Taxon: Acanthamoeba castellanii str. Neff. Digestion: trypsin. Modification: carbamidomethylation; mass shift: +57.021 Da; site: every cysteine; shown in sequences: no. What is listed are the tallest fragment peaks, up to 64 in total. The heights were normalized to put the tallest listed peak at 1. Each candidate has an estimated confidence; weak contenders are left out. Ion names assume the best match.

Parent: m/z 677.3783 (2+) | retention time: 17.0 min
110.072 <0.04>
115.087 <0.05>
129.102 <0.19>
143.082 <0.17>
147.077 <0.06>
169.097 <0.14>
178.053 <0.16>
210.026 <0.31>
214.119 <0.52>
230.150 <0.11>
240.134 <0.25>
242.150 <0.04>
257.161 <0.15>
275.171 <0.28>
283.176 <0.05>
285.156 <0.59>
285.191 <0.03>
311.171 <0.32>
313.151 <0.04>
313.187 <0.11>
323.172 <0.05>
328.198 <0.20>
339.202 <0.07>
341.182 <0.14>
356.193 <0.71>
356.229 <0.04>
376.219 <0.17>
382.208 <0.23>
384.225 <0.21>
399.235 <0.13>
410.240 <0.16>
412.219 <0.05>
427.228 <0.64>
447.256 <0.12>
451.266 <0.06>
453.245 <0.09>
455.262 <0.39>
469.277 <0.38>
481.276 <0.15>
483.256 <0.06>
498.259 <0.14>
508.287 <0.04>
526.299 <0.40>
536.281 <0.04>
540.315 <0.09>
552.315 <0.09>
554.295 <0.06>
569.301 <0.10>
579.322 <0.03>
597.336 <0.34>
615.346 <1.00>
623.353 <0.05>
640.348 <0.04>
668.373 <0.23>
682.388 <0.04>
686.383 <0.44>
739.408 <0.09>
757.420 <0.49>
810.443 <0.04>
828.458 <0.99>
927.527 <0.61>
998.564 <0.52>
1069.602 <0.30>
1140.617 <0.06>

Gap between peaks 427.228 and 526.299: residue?
The interval measures 99.071 and matches valine (V), residue mass 99.068.

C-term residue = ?
Glutamine (Q).

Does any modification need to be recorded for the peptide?
Negative.

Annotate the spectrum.
115.087 [a2] | 143.082 [b2] | 147.077 [y1] | 169.097 [internal AP] | 214.119 [b3] | 230.150 [internal TK] | 240.134 [internal AAP] | 242.150 [internal AAV] | 257.161 [y2-H2O] | 275.171 [y2] | 285.156 [b4] | 311.171 [internal AAAP] | 313.187 [internal AAAV] | 328.198 [a5] | 341.182 [internal PAAT] | 356.193 [b5] | 376.219 [y3] | 399.235 [a6] | 427.228 [b6] | 447.256 [y4] | 455.262 [y10-H2O^2] | 469.277 [internal PAATK] | 508.287 [b7-H2O] | 526.299 [b7] | 579.322 [b8-H2O] | 597.336 [b8] | 615.346 [y6] | 668.373 [b9] | 686.383 [y7] | 739.408 [b10] | 757.420 [y8] | 810.443 [y9-H2O] | 828.458 [y9] | 927.527 [y10] | 998.564 [y11] | 1069.602 [y12]

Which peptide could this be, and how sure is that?
- AAAAAAVAAAPAATKQ, confident, 99%

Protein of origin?
60S ribosomal protein L29 (ACA1_143310, L8HHQ4), residues 63 to 78.